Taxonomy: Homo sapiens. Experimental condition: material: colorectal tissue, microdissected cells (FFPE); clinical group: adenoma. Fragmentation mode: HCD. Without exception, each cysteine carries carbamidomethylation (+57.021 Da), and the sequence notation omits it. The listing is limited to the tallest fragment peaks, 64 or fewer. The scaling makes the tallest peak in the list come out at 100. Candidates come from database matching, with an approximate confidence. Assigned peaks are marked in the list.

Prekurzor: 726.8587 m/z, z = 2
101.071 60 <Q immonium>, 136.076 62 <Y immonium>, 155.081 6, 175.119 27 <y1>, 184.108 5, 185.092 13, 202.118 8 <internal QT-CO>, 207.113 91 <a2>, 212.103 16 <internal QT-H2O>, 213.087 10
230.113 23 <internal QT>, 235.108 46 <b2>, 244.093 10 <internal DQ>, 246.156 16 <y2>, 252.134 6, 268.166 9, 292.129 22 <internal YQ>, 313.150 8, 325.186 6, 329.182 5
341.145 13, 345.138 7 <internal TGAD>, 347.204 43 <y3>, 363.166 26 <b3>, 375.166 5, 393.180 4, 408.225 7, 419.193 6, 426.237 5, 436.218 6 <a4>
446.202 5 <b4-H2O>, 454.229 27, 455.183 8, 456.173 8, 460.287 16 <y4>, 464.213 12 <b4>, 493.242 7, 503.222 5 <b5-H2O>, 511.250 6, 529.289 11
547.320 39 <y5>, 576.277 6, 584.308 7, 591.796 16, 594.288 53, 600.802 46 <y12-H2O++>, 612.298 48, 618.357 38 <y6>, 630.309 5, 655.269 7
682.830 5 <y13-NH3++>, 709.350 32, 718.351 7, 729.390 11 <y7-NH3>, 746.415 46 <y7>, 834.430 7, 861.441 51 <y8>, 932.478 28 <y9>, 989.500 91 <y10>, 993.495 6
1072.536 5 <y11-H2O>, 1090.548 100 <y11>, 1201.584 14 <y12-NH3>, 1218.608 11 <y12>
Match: AYQTGADQASITAR, 0.99
Molecular formula: C60H97N19O23
Calculated mass: 1451.7005 Da
Mass error: +1.6 ppm
Share of listed intensity explained: 73%
Backbone bonds with an ion: 12 of 13